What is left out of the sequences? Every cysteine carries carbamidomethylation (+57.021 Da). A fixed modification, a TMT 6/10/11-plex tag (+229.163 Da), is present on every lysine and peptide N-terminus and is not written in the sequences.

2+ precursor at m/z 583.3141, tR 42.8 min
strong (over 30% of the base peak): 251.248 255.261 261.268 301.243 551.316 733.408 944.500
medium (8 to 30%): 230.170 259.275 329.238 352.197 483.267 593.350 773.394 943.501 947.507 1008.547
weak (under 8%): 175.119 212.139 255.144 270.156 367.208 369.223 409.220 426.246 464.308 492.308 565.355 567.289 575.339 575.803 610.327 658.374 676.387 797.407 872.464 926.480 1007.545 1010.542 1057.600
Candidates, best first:
- VYTM(+15.99)GPPR, probability 99%
PTMs: oxidation on M4 | Chemical formula: C49[13C]4H85N12[15N]O14S | Calculated mass: 1164.6164 Da | Precursor mass error: -2.4 ppm | Intensity explained: 48% | Backbone bonds with an ion: 5 of 7 | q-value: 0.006 | Neutral mass: 1164.614 Da | Order taken from the database: Y2-T3
Annotated peaks: 175.119 -> y1, 230.170 -> whole tag, 255.144 -> y2-NH3, 301.243 -> a1, 329.238 -> b1, 352.197 -> y3-NH3, 369.223 -> y3, 409.220 -> y4-NH3, 426.246 -> y4, 464.308 -> a2, 551.316 -> p-CH4SO 2+, 565.355 -> a3, 575.339 -> b3-H2O, 593.350 -> b3, 610.327 -> y6-CH4SO, 676.387 -> b4-CH4SO, 733.408 -> b5-CH4SO, 773.394 -> y7-CH4SO, 797.407 -> b5

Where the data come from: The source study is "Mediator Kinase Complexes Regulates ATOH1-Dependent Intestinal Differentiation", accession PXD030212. Sampled organism(s): Mus musculus. The sample: material: small intestinal organoids. Protease for the digest: trypsin. Spectra were acquired on Orbitrap Exploris 480.